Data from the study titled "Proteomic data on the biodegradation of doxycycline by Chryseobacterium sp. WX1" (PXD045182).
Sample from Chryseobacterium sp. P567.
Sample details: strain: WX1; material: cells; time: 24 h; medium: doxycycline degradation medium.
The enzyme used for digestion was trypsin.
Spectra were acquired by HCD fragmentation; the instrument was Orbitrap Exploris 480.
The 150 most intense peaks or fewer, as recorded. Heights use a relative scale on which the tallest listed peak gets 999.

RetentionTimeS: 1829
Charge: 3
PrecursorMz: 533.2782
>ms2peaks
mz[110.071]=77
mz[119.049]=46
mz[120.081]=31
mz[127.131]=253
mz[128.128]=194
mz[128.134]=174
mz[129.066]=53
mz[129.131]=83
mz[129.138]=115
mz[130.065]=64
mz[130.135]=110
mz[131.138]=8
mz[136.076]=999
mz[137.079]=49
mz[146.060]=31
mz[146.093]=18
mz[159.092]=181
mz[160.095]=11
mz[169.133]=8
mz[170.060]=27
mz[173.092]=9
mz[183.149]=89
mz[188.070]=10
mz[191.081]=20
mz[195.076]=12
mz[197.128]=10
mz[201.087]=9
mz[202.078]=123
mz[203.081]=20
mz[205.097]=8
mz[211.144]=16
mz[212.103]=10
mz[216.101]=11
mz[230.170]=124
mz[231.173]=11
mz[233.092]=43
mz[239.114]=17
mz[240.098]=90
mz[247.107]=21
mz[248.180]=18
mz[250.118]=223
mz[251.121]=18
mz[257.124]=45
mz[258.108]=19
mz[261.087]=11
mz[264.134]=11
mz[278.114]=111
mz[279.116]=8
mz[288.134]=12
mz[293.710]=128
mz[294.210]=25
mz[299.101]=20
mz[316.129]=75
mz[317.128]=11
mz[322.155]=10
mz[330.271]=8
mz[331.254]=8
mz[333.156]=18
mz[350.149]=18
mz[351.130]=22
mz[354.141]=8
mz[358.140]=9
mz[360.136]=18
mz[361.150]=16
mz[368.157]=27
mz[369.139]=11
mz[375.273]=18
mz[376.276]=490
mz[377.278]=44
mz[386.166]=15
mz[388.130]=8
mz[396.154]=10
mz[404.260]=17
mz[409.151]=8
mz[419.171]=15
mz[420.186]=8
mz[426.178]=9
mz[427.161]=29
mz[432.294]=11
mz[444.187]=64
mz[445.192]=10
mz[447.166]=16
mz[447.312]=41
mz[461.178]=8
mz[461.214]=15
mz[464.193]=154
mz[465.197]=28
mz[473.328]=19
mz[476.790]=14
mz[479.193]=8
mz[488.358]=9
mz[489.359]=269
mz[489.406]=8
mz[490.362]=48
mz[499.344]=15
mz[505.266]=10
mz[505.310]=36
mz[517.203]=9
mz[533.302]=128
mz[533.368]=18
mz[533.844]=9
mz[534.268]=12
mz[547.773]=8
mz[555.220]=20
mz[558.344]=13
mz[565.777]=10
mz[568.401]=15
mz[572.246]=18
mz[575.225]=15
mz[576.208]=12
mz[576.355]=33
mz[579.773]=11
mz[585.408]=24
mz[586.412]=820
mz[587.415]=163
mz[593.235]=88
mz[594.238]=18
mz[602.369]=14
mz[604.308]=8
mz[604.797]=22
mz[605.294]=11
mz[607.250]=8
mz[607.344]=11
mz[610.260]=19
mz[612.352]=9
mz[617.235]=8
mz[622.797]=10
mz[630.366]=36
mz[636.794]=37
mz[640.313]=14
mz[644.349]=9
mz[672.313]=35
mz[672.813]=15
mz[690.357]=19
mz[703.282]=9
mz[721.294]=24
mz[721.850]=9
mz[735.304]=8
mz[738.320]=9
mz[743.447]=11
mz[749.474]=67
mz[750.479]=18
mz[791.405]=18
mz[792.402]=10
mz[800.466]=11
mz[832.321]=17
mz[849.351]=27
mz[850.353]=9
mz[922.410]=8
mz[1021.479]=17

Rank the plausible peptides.
NYWEQQYPLK[TMT6plex]
How sure: very strong, 99%

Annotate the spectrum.
127.131 -> reporter ion | 128.128 -> reporter ion | 128.134 -> reporter ion | 129.131 -> reporter ion | 129.138 -> reporter ion | 130.135 -> reporter ion | 131.138 -> reporter ion | 136.076 -> immonium Y | 137.079 -> immonium Y M+1 | 159.092 -> immonium W | 160.095 -> immonium W M+1 | 183.149 -> internal-PL-CO | 211.144 -> internal-PL | 230.170 -> whole tag | 231.173 -> whole tag M+1 | 240.098 -> internal-EQ-H2O | 250.118 -> a2+ | 251.121 -> a2+ M+1 | 257.124 -> internal-QQ | 258.108 -> internal-EQ | 261.087 -> b2-NH3+ | 278.114 -> b2+ | 279.116 -> b2+ M+1 | 288.134 -> internal-WE-CO | 293.710 -> y3++ | 294.210 -> y3++ M+1 | 316.129 -> internal-WE | 322.155 -> internal-YW-CO | 350.149 -> internal-YW | 368.157 -> internal-EQQ-H2O | 376.276 -> y1+ | 377.278 -> y1+ M+1 | 386.166 -> internal-EQQ | 420.186 -> internal-QQY | 426.178 -> internal-WEQ-H2O | 444.187 -> internal-WEQ | 445.192 -> internal-WEQ M+1 | 447.166 -> b3-NH3+ | 464.193 -> b3+ | 465.197 -> b3+ M+1 | 479.193 -> internal-YWE | 489.359 -> y2+ | 490.362 -> y2+ M+1 | 568.401 -> y3-H2O+ | 572.246 -> internal-WEQQ | 575.225 -> b4-H2O+ | 576.208 -> b4-NH3+ | 586.412 -> y3+ | 587.415 -> y3+ M+1 | 593.235 -> b4+ | 594.238 -> b4+ M+1 | 607.250 -> internal-YWEQ | 703.282 -> b5-H2O+ | 721.294 -> b5+ | 749.474 -> y4+ | 750.479 -> y4+ M+1 | 832.321 -> b6-NH3+ | 849.351 -> b6+ | 850.353 -> b6+ M+1

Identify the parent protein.
Alpha-2-macroglobulin domain-containing protein (EU348_02905, A0A411DIF3, Chryseobacterium indologenes), residues 1620 to 1629.

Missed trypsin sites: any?
No missed sites.

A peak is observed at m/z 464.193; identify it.
The signal at m/z 464.193 corresponds to b3+, namely the first 3 residues (NYW), charge 1+.

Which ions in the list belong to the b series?
b2, b3, b4, b5 and b6.